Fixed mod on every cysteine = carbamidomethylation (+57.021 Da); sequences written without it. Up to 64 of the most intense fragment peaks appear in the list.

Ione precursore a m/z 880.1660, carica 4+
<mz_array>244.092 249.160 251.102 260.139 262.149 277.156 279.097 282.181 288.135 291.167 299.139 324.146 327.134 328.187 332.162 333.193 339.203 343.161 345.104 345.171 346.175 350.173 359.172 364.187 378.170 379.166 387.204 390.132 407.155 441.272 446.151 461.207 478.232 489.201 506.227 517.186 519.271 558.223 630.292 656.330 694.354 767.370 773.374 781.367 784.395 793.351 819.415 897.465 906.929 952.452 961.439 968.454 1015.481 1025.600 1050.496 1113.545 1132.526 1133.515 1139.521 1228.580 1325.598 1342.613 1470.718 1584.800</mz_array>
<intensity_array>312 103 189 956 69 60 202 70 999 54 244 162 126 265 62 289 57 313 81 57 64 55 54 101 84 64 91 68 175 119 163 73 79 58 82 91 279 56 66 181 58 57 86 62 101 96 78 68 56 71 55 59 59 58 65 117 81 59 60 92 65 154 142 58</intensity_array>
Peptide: TWVQDYVSLYYATDNDIKNDSELQHWWK
Assignment confidence: 99%
Calculated mass: 3516.6262 Da
Explained intensity: 76%
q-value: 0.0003
Neutral mass: 3516.635 Da
Ion assignments:
mz,ion
244.092,QD internal
249.160,LY-CO internal
251.102,DY-CO internal
260.139,y3++
277.156,LY internal
279.097,DY internal
288.135,b2
299.139,YY-CO internal
324.146,HW internal
327.134,YY internal
332.162,YVS-H2O internal
333.193,y2
343.161,VQD internal
345.104,DND internal
346.175,SLY-H2O internal
350.173,YVS internal
364.187,SLY internal
387.204,b3
407.155,QDY internal
446.151,TDND internal
506.227,VQDY internal
519.271,y3
630.292,b5
656.330,y4
767.370,y5-NH3
784.395,y5
793.351,b6
897.465,y6
906.929,y14++
961.439,b8-H2O
1050.496,y17++
1113.545,y8
1139.521,y27+++
1228.580,y9
1325.598,y10-NH3
1342.613,y10
1470.718,y11

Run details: Protein digestion was performed with trypsin. The spectra were recorded with HCD fragmentation.